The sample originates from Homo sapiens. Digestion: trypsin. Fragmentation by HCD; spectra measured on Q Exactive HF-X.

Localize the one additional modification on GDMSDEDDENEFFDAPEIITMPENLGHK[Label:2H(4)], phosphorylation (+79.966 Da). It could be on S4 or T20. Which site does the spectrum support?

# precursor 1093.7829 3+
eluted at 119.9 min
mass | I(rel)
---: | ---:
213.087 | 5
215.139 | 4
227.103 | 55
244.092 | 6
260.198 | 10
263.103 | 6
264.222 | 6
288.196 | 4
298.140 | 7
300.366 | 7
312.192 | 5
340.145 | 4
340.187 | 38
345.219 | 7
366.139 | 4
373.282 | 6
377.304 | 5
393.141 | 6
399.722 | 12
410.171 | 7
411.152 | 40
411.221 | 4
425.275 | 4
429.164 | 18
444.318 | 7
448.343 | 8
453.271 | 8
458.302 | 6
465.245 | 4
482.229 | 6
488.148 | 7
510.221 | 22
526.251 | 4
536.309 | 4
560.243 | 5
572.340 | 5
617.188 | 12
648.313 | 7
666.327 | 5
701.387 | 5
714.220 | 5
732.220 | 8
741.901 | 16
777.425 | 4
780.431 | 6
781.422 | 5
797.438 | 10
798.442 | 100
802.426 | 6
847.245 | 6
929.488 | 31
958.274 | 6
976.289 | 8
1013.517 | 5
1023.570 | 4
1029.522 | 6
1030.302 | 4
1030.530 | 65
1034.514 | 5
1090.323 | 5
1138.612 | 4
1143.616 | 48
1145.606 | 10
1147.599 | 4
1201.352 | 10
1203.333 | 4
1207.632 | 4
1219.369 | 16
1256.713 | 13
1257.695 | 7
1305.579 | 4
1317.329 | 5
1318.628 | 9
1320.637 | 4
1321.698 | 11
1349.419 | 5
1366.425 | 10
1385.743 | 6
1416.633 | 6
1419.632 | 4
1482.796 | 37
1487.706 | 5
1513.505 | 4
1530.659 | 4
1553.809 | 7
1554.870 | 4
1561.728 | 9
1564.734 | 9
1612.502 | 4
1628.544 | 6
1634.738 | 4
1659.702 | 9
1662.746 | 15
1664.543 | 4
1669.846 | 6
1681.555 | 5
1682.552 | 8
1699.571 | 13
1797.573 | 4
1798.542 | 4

The site of modification is S4; the peptide is GDMS[Phospho]DEDDENEFFDAPEIITMPENLGHK[Label:2H(4)]. y9 at 1030.530, y10 at 1143.616 and y13 at 1482.796 will fit S4 but will not fit T20.

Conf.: confident
Fragment annotation:
internal IT: 215.139
internal PE: 227.103
internal EN: 244.092
internal FD: 263.103
y2: 288.196
internal APE: 298.140
internal PEI: 340.187
y3: 345.219
y7^2: 399.722
internal FFD: 410.171
internal APEI: 411.221
internal PEII: 453.271
y4: 458.302
y8^2: 465.245
b5-H3PO4: 488.148
y5: 572.340
b6-H3PO4: 617.188
internal PENLGH: 648.313
y6: 701.387
b7-H3PO4: 732.220
y13^2: 741.901
y14^2: 777.425
y7-H2O: 780.431
y7-NH3: 781.422
y7: 798.442
b8-H3PO4: 847.245
y8: 929.488
b9-H3PO4: 976.289
y9-NH3: 1013.517
y9: 1030.530
b10-H3PO4: 1090.323
y10: 1143.616
b11-H3PO4: 1219.369
y11: 1256.713
b11: 1317.329
b12-H3PO4: 1366.425
y12: 1385.743
y13: 1482.796
b13-H3PO4: 1513.505
y14: 1553.809
b14-H3PO4: 1628.544
b15-H3PO4: 1699.571
b15: 1797.573